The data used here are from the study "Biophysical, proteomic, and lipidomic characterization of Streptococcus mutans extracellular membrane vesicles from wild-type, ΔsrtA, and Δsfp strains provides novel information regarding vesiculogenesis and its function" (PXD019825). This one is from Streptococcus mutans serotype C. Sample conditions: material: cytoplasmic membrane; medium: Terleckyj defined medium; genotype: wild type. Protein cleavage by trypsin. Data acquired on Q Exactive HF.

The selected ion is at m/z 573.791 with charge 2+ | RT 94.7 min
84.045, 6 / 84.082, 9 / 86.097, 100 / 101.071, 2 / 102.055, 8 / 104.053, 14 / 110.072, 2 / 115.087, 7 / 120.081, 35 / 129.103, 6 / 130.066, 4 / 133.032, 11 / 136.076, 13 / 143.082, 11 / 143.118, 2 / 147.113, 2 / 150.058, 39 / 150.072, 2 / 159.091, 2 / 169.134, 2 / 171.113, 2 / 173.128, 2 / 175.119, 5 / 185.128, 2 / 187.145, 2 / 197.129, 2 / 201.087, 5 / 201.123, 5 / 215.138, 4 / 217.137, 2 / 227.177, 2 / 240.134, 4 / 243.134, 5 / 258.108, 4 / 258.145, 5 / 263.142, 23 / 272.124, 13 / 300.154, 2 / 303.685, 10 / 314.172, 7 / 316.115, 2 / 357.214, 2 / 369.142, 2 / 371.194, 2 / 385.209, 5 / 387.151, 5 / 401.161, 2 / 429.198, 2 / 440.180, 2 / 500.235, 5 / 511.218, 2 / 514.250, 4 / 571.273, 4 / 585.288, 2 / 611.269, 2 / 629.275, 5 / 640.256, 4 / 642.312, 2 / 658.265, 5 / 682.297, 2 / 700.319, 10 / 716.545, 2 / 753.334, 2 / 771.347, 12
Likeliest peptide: AAEIEADAILM (0.99)
Chemical formula: C49H83N11O18S | Matched intensity: 64% | Bonds covered: 9 of 10 | Protein match: Uridylate kinase (pyrH, Q8DSY1) | Protein's organism: Streptococcus mutans
Fragment ions: 84.045 is imm(E-H2O) | 86.097 is imm(L/I) | 102.055 is imm(E) | 104.053 is imm(M) | 115.087 is a2 | 143.082 is b2 | 150.058 is y1 | 185.128 is internal-AI | 201.087 is internal-AE | 215.138 is internal-EI-CO | 227.177 is internal-IL | 243.134 is internal-EI | 258.108 is internal-ADA | 263.142 is y2 | 272.124 is b3 | 300.154 is internal-DAI | 314.172 is internal-AEI | 316.115 is internal-EAD | 357.214 is a4 | 371.194 is internal-ADAI | 385.209 is b4 | 387.151 is internal-EADA | 429.198 is internal-IEAD | 514.250 is b5 | 585.288 is b6 | 682.297 is b7-H2O | 700.319 is b7 | 753.334 is b8-H2O | 771.347 is b8